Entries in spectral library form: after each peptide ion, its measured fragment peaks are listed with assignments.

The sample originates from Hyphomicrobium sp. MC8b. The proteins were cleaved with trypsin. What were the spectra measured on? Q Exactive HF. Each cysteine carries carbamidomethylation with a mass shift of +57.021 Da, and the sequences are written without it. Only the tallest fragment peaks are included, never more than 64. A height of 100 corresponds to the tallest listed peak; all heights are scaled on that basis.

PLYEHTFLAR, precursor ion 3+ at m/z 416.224
110.071 [100] (imm H)
110.080 [3]
112.087 [2] (imm R-NH3)
114.067 [2]
115.087 [3]
120.081 [11] (imm F)
129.103 [8]
136.076 [56] (imm Y)
158.092 [12] (y1-NH3+)
162.103 [2]
173.128 [2]
175.119 [31] (y1+)
183.149 [42] (a2+)
185.128 [2] (int. LA)
193.108 [3]
211.144 [15] (b2+)
213.798 [4]
221.103 [11] (int. HT-H2O)
221.128 [10] (int. TF-CO)
229.130 [11] (y2-NH3+)
233.165 [4]
239.113 [10] (int. HT)
246.156 [9] (y2+)
249.098 [9] (int. EH-H2O)
249.124 [7] (int. TF)
249.159 [24] (int. LY-CO)
265.119 [9] (int. YE-CO)
267.108 [17] (int. EH)
277.154 [3] (int. LY)
293.113 [6] (int. YE)
306.663 [4]
342.213 [4] (y3-NH3+)
350.146 [3]
359.240 [22] (y3+)
363.705 [26] (y6-H2O++)
372.711 [8] (y6++)
374.207 [4] (b3+)
412.161 [3] (int. YEH-H2O)
419.220 [9]
428.225 [4] (y7-H2O++)
430.174 [3] (int. YEH)
506.309 [33] (y4+)
509.760 [3] (y8-H2O++)
513.212 [2]
563.328 [3]
589.345 [3] (y5-H2O+)
607.355 [44] (y5+)
617.337 [11]
674.385 [2]
726.407 [12] (y6-H2O+)
744.412 [15] (y6+)
855.440 [6] (y7-H2O+)
873.454 [10] (y7+)
Reliability: very strong, 99%

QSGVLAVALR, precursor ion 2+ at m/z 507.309
72.081 [44] (imm V)
83.061 [6]
84.045 [13] (imm Q-NH3)
84.081 [14]
86.097 [100] (imm L/I)
101.071 [13] (a1+)
104.053 [11]
110.071 [6]
112.087 [2] (imm R-NH3)
120.081 [10]
126.055 [6]
129.102 [38]
130.065 [5]
136.076 [8]
143.118 [5] (int. AV-CO)
147.112 [3]
157.133 [14] (int. LA-CO)
158.092 [7] (y1-NH3+)
170.092 [19]
171.077 [9]
171.112 [5] (int. AV)
173.128 [6]
175.119 [33] (y1+)
178.053 [28]
181.061 [4]
183.113 [3]
185.129 [15] (int. LA)
185.165 [8] (int. VL-CO)
188.102 [6] (a2+)
198.087 [17] (b2-H2O+)
199.071 [7] (b2-NH3+)
199.180 [4]
200.139 [11]
201.124 [4]
210.025 [51]
212.450 [6]
213.159 [7] (int. VL)
216.097 [10] (b2+)
217.135 [3]
228.134 [5]
242.150 [7] (int. AVA)
255.109 [8] (b3-H2O+)
270.181 [3] (int. GVL)
271.176 [10] (y2-NH3+)
273.118 [6] (b3+)
284.197 [3] (int. VLA)
288.203 [5] (y2+)
289.162 [6]
326.183 [8]
327.166 [31]
341.217 [5] (int. GVLA)
342.213 [8] (y3-NH3+)
354.177 [8] (b4-H2O+)
355.161 [12] (b4-NH3+)
359.239 [13] (y3+)
400.254 [6]
458.307 [20] (y4+)
498.302 [11] (precursor-H2O++)
529.346 [46] (y5+)
642.430 [48] (y6+)
741.492 [5] (y7+)
798.518 [27] (y8+)
885.545 [9] (y9+)
886.560 [4]
Reliability: very strong, 99%